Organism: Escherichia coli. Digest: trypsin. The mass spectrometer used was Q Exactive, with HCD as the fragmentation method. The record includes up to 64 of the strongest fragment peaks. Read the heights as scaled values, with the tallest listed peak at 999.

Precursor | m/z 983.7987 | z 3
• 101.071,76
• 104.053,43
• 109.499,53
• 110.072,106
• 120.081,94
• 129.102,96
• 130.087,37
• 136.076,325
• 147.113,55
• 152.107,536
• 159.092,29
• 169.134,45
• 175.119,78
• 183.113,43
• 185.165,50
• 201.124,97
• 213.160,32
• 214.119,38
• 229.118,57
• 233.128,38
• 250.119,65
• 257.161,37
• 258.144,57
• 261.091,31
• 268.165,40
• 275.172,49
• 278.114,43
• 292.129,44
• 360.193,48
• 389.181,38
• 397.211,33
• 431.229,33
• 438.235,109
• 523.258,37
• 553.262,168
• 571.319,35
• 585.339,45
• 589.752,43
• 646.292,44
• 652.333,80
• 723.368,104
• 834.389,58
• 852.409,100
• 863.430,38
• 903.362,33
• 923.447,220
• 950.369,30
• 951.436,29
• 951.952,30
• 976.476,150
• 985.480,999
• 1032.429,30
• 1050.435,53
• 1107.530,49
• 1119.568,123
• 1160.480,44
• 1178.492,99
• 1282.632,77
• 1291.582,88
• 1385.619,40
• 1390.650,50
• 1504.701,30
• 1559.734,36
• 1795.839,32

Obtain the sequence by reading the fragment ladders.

Since the precursor at m/z 983.7987 has charge 3+, its neutral mass is 2948.374 Da.

y fragments, read from the C-terminus, starting with one water and one proton (19.018):
y1 147.113: +128.095 = K
y2 275.172: +128.059 = Q
y3 438.235: +163.063 = Y
y4 553.262: +115.027 = D
y5 652.333: +99.071 = V
y6 723.368: +71.035 = A
y7 852.409: +129.041 = E
y8 923.447: +71.038 = A
y(n) 1119.568: +196.121 = a gap, perhaps P + V
y(n) 1282.632: +163.064 = Y
y(n) 1559.734: +277.102 = a gap, perhaps N + Y
Last y ion to MH+: 1389.65 = a gap, not read here

With a proton (1.007) as the starting point, the b ladder from the N-terminus reads:
b2 229.118: +228.111 = a gap, perhaps D + L/I, or E + V, or M + P
b(n) 903.362: +674.244 = a gap, not read here
b(n) 1050.435: +147.073 = F
b(n) 1178.492: +128.057 = Q
b(n) 1291.582: +113.090 = L/I
b(n) 1390.650: +99.068 = V
b(n) 1504.701: +114.051 = N

Joining the ladders at b 1504.701 and y 1282.632: 163.06 = Y

Reading, N- to C-terminus: [gap 228.111][gap 674.244]FQLVNYY[gap 196.121]AEAVDYQK (unresolved stretches are given as masses). L stands for leucine or isoleucine, which have the same mass.

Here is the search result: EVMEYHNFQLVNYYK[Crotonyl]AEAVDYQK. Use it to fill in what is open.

EV weighs 228.111, for the gap of 228.111.
MEYHN weighs 674.248, for the gap of 674.244.
K[Crotonyl] weighs 196.121, for the gap of 196.121.
Peptide mass: 2948.369 Da (calculated).

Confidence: confident, 99%
Annotated peaks: y1 +K (147.11), y2 +Q (275.17), y3 +Y (438.24), y4 +D (553.26), y5 +V (652.33), y6 +A (723.37), y7 +E (852.41), y8 +A (923.45), y9 +K[Crotonyl] (1119.57), y10 +Y (1282.63), y12 +NY (1559.73), b2 +EV (229.12), b7 (903.36), b8 +F (1050.44), b9 +Q (1178.49), b9^2 (589.75), b10 +L (1291.58), b10^2 (646.29), b11 +V (1390.65), b12 +N (1504.70), y1-18 (129.10), y1-17 (130.09), y2-18 (257.16), y2-17 (258.14), b8-18 (1032.43), b9-18 (1160.48), a2 (201.12), int. LV-28 (185.17), int. LV (213.16), int. VN (214.12), int. NY-28 (250.12), int. ME (261.09), int. K[Crotonyl]A (268.17), int. NY (278.11), int. YQ (292.13), int. YK[Crotonyl] (360.19), int. K[Crotonyl]AE (397.21), int. YK[Crotonyl]A (431.23), int. YYK[Crotonyl] (523.26), immonium Q (101.07), immonium M (104.05), immonium H (110.07), immonium F (120.08), immonium Y (136.08)